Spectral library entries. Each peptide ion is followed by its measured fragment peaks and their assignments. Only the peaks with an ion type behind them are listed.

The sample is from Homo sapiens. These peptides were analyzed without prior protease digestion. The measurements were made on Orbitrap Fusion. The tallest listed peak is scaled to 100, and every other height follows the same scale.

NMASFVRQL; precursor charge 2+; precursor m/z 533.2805
| 86.096 | 6 | immonium L/I,
| 104.053 | 4 | immonium M,
| 112.087 | 1 | immonium R-NH3,
| 120.081 | 6 | immonium F,
| 132.102 | 2 | y1,
| 207.113 | 2 | internal-SF-CO,
| 218.096 | 17 | a2,
| 229.064 | 4 | b2-NH3,
| 235.108 | 2 | internal-SF,
| 242.150 | 2 | y2-H2O,
| 243.135 | 2 | y2-NH3,
| 246.091 | 22 | b2,
| 260.161 | 3 | y2,
| 300.102 | 3 | b3-NH3,
| 317.129 | 12 | b3,
| 399.236 | 3 | y3-NH3,
| 404.161 | 4 | b4,
| 416.263 | 9 | y3,
| 490.278 | 2 | internal-SFVR,
| 515.331 | 12 | y4,
| 650.299 | 2 | b6,
| 662.399 | 18 | y5,
| 732.406 | 1 | y6-NH3,
| 749.431 | 63 | y6,
| 802.459 | 3 | y7-H2O,
| 806.399 | 4 | b7,
| 820.468 | 100 | y7,
| 934.463 | 7 | b8,
| 951.507 | 4 | y8,
| 1065.554 | 84 | parent
Confidence: secure, 99%

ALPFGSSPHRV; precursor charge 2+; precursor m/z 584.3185
| 86.096 | 2 | immonium L/I,
| 110.071 | 1 | immonium H,
| 120.081 | 2 | immonium F,
| 157.133 | 3 | a2,
| 217.134 | 5 | internal-PF-CO,
| 235.119 | 1 | internal-PH,
| 245.129 | 1 | internal-PF,
| 491.273 | 1 | y4-NH3,
| 508.300 | 3 | y4,
| 595.333 | 2 | y5,
| 682.363 | 2 | y6,
| 739.385 | 17 | y7,
| 886.454 | 15 | y8,
| 983.505 | 50 | y9,
| 1167.626 | 100 | parent
Confidence: secure, 99%